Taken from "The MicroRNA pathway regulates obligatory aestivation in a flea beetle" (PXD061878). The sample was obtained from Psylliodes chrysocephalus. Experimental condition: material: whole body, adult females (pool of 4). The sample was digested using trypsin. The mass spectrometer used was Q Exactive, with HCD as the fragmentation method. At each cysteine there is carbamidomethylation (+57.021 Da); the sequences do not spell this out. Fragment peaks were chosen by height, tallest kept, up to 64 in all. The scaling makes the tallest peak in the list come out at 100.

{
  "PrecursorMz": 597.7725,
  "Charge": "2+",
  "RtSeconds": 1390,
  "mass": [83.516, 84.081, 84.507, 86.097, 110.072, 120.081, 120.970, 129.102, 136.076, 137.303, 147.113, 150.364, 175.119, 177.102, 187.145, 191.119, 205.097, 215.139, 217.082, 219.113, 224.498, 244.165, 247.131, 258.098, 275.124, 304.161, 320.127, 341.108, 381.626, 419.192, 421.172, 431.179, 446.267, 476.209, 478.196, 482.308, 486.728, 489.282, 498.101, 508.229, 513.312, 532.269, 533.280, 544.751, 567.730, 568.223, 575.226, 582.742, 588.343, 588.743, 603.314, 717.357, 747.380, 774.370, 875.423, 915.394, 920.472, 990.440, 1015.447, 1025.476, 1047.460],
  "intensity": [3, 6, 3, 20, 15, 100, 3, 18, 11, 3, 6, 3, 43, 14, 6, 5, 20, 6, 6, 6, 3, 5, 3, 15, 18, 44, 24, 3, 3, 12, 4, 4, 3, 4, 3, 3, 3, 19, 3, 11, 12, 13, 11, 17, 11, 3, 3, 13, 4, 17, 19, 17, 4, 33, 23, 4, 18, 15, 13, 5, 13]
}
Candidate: FGDTGNALDER - 99%
Formula: C49H75N15O20
Theoretical neutral mass: 1193.5313 Da
Precursor mass error: -0.7 ppm
Explained intensity: 57%
Source protein: Neurexin-4 (PSYICH_LOCUS3388, A0A9P0CL03)
Location: 760-770
Organism: Psylliodes chrysocephalus
Explained peaks: 86.097 [imm L/I] | 120.081 [imm F] | 175.119 [y1] | 177.102 [a2] | 205.097 [b2] | 217.082 [internal-DT] | 304.161 [y2] | 320.127 [b3] | 419.192 [y3] | 421.172 [b4] | 478.196 [b5] | 486.728 [y9-H2O++] | 532.269 [y4] | 603.314 [y5] | 717.357 [y6] | 774.370 [y7] | 875.423 [y8] | 990.440 [y9] | 1047.460 [y10]